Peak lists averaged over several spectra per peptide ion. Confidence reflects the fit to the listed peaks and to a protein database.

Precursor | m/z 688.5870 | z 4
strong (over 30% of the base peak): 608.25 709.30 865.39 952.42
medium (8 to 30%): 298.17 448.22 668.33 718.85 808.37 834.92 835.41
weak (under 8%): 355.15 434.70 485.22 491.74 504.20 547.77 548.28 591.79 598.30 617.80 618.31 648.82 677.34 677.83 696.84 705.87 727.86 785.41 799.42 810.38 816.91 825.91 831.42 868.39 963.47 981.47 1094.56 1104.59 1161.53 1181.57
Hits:
1) LTTPSFGDLNHLISATMSGVTC(cam)C(cam)LR - probable, 90%
Theoretical neutral mass: 2750.3190 Da
Matched intensity: 69%
Bond coverage: 8 of 24
Order not shown by the fragments: L1-L12, I13-T16, C23-R25
What each peak is: 709.30 [y5]; 608.25 [y4]; 952.42 [y8]; 865.39 [y7]; 808.37 [y6]; 298.17 [b3-H2O]; 448.22 [y3]; 834.92 [b16^2]; 835.41 [b16^2+i]; 696.84 [b13-NH3^2]; 825.91 [b16-H2O^2]; 504.20 [internal PSFGD]; 355.15 [y5^2]; 1161.53 [y21-NH3^2]; 963.47 [b19-H2O^2]; 648.82 [b12^2]

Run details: The sample analysed here came from Zea mays. Fragmentation was done with CID.